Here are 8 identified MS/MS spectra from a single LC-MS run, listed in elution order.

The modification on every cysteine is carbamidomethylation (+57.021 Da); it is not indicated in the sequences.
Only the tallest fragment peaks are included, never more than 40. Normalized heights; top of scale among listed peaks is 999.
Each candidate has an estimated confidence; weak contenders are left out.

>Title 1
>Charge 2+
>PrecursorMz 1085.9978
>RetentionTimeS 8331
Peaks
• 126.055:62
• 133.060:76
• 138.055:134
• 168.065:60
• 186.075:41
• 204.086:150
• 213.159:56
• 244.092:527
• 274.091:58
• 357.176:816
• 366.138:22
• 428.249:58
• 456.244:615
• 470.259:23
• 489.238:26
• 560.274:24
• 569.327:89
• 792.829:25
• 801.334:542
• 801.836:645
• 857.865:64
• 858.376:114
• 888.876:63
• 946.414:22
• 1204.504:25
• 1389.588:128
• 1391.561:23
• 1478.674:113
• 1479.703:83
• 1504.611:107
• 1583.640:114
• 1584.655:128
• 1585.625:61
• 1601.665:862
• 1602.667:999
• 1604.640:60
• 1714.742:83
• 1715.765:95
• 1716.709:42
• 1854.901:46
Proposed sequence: DQLVIPDGQEEEQEAAGEGR picked at isotope +1
Estimated confidence: 90%
Mods: none
Fragment ions:
213.159	internal LV
244.092	b(2)
357.176	b(3)
428.249	a(4)
456.244	b(4)
489.238	y(5)
560.274	y(6)
569.327	b(5)
792.829	y(15)-NH3²⁺
801.334	y(15)²⁺
801.836	y(15)²⁺ 13C
946.414	y(9)
1204.504	y(11)
1389.588	y(13)
1504.611	y(14)
1583.640	y(15)-H2O
1584.655	y(15)-H2O 13C
1601.665	y(15)
1602.667	y(15) 13C
1714.742	y(16)

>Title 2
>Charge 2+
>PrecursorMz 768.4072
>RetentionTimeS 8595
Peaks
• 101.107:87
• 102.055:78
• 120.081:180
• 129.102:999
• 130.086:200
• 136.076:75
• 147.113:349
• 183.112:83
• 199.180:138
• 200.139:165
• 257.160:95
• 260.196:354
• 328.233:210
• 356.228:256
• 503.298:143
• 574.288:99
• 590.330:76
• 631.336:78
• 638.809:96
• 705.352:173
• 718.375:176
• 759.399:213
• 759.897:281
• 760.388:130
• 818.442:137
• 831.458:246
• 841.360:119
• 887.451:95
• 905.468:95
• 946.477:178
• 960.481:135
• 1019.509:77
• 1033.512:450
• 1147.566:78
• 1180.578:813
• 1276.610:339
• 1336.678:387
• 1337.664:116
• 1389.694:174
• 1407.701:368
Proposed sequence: KAGVFSDLSNQELK
Estimated confidence: 99%
Mods: none
Fragment ions:
101.107	a(1)
102.055	immonium E
120.081	immonium F
129.102	y(1)-H2O
130.086	y(1)-NH3
147.113	y(1)
183.112	b(2)-NH3
200.139	b(2)
257.160	b(3)
260.196	y(2)
328.233	a(4)
356.228	b(4)
503.298	b(5)
574.288	b(11)²⁺
590.330	b(6)
631.336	y(5)
638.809	b(12)²⁺
705.352	b(7)
718.375	y(6)
759.399	p-H2O²⁺
759.897	p-NH3²⁺
818.442	b(8)
831.458	y(7)
887.451	b(9)-H2O
905.468	b(9)
946.477	y(8)
1019.509	b(10)
1033.512	y(9)
1147.566	b(11)
1180.578	y(10)
1276.610	b(12)
1336.678	y(12)
1389.694	b(13)
1407.701	y(13)

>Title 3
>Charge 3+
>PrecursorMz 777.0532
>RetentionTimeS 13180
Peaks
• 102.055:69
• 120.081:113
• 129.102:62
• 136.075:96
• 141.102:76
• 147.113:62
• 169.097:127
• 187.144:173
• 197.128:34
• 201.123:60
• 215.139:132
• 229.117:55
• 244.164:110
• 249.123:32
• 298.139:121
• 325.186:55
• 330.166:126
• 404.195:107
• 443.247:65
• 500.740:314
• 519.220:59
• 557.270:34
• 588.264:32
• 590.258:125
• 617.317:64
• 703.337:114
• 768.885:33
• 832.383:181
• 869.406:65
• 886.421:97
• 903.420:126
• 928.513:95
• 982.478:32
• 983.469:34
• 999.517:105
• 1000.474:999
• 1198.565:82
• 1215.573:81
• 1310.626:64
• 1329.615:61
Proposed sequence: TLDLSNNQLSEIPAELADCPK picked at isotope +1
Estimated confidence: 90%
Mods: only the fixed ones
Fragment ions:
102.055	immonium E
129.102	y(1)-H2O
141.102	internal PA-CO
147.113	y(1)
169.097	internal PA
187.144	a(2)
197.128	b(2)-H2O
201.123	internal LS
215.139	b(2)
229.117	internal LD
244.164	y(2)
298.139	internal PAE
330.166	b(3)
404.195	y(3)
443.247	b(4)
500.740	y(9)²⁺
519.220	y(4)
590.258	y(5)
703.337	y(6)
832.383	y(7)
869.406	b(8)-NH3
886.421	b(8)
903.420	y(8)
982.478	b(9)-NH3
999.517	b(9)
1000.474	y(9)
1198.565	b(11)-NH3
1215.573	b(11)
1329.615	y(12)

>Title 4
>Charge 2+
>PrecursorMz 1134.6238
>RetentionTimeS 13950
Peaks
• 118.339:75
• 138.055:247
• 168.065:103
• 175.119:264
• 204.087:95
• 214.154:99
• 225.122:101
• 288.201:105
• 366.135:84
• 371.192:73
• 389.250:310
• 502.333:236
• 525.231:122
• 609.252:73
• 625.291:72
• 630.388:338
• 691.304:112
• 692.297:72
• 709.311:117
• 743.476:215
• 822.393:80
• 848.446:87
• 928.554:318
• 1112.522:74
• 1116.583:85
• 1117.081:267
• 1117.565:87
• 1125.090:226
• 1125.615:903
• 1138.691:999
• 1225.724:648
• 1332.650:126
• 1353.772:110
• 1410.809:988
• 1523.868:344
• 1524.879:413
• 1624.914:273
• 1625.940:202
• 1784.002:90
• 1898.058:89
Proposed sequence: QLENGTTLGQSPLGQIQLTIR picked at isotope +1
Estimated confidence: 90%
Mods: none
Fragment ions:
175.119	y(1)
214.154	a(2)
225.122	b(2)-NH3
288.201	y(2)
371.192	b(3)
389.250	y(3)
502.333	y(4)
525.231	b(5)-NH3
625.291	b(6)-H2O
630.388	y(5)
743.476	y(6)
928.554	y(8)
1112.522	b(11)-NH3
1125.615	p-NH3²⁺
1138.691	y(10)
1225.724	y(11)
1353.772	y(12)
1410.809	y(13)
1523.868	y(14)
1524.879	y(14) 13C
1624.914	y(15)

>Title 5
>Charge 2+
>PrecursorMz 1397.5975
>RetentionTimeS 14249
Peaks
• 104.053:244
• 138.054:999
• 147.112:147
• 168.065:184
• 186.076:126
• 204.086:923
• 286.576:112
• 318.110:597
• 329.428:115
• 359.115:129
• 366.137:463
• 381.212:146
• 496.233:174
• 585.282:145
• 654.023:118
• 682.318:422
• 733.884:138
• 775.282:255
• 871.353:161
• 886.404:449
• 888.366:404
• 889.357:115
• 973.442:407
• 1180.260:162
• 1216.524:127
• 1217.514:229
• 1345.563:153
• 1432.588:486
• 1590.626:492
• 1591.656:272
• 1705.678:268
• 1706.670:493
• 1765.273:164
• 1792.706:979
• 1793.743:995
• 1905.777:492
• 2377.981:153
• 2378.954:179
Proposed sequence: ADMVNEDLLSDGTSENESGFWDSFK picked at isotope +1
Estimated confidence: 90%
Mods: none
Fragment ions:
104.053	immonium M
147.112	y(1)
318.110	b(3)
359.115	internal NED
381.212	y(3)
496.233	y(4)
682.318	y(5)
775.282	b(7)
871.353	b(8)-NH3
886.404	y(7)
888.366	b(8)
973.442	y(8)
1216.524	y(10)
1345.563	y(11)
1432.588	y(12)
1705.678	y(15)
1706.670	y(15) 13C
1792.706	y(16)
1905.777	y(17)

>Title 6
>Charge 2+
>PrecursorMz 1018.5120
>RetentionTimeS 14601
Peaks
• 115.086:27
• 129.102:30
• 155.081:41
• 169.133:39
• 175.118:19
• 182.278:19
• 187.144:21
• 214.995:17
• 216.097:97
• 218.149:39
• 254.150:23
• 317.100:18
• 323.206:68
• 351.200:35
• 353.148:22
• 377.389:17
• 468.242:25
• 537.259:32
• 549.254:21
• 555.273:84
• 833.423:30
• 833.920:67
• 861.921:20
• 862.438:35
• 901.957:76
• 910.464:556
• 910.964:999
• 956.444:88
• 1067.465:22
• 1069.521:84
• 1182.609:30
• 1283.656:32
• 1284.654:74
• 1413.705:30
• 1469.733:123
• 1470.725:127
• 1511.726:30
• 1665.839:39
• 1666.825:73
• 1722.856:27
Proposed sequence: TNPGPVGETLLCQLSSYAK picked at isotope +1
Estimated confidence: 90%
Mods: only the fixed ones
Fragment ions:
129.102	y(1)-H2O
155.081	internal PG
216.097	b(2)
218.149	y(2)
254.150	internal GPV
351.200	internal PGPV
468.242	y(4)
537.259	y(5)-H2O
555.273	y(5)
833.423	y(15)²⁺
833.920	y(15)²⁺ 13C
910.464	y(17)²⁺
910.964	y(17)²⁺ 13C
956.444	y(8)
1069.521	y(9)
1182.609	y(10)
1283.656	y(11)
1284.654	y(11) 13C
1665.839	y(15)
1722.856	y(16)

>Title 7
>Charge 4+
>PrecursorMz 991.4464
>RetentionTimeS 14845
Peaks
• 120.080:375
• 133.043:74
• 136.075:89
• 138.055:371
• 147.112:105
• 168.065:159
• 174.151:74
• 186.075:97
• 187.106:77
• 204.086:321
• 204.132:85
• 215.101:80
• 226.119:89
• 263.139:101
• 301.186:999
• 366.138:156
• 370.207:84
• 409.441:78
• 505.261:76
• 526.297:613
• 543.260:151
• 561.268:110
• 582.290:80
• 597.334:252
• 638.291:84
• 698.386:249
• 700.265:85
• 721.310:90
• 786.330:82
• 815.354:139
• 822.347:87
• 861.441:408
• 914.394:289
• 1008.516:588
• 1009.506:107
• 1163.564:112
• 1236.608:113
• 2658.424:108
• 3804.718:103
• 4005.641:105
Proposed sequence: VTCTVCTPDGSEVDVDVVENEDGTFDIFYTAPQPGK picked at isotope +1
Estimated confidence: 85%
Also possible: another sequence or form (15%)
Mods: only the fixed ones
Fragment ions:
120.080	immonium F
133.043	immonium C(cam)
136.075	immonium Y
147.112	y(1)
187.106	y(2)-NH3
204.132	y(2)
215.101	internal VD
226.119	internal PQ
301.186	y(3)
526.297	y(5)
543.260	b(5)-H2O
561.268	b(5)
597.334	y(6)
698.386	y(7)
721.310	b(6)
822.347	b(7)
861.441	y(8)
1008.516	y(9)
1236.608	y(11)

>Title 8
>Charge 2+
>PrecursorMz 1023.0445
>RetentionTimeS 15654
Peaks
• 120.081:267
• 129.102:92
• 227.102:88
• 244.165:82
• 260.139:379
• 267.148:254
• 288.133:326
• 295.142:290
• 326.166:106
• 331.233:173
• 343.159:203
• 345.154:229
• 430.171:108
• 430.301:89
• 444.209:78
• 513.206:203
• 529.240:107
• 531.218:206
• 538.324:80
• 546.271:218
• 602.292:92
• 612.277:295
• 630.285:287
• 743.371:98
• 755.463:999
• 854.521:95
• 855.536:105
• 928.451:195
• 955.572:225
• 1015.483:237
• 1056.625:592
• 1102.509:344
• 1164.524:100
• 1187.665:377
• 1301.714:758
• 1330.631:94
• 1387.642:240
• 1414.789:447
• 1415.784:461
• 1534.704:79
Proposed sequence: TWGADVINMTTVPEVVLAK picked at isotope +1
Estimated confidence: 90%
Mods: none
Fragment ions:
129.102	y(1)-H2O
227.102	internal PE
260.139	a(2)
288.133	b(2)
331.233	y(3)
343.159	internal GADV
345.154	b(3)
430.171	internal WGAD
430.301	y(4)
513.206	b(5)-H2O
531.218	b(5)
538.324	internal PEVVL
602.292	a(6)
612.277	b(6)-H2O
630.285	b(6)
743.371	b(7)
755.463	y(7)
955.572	y(9)
1056.625	y(10)
1187.665	y(11)
1301.714	y(12)
1414.789	y(13)
1415.784	y(13) 13C

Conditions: The origin of the sample is Homo sapiens. Sample details: fraction: 04. Enzymatic digestion was performed using trypsin. For these spectra the fragmentation method was HCD.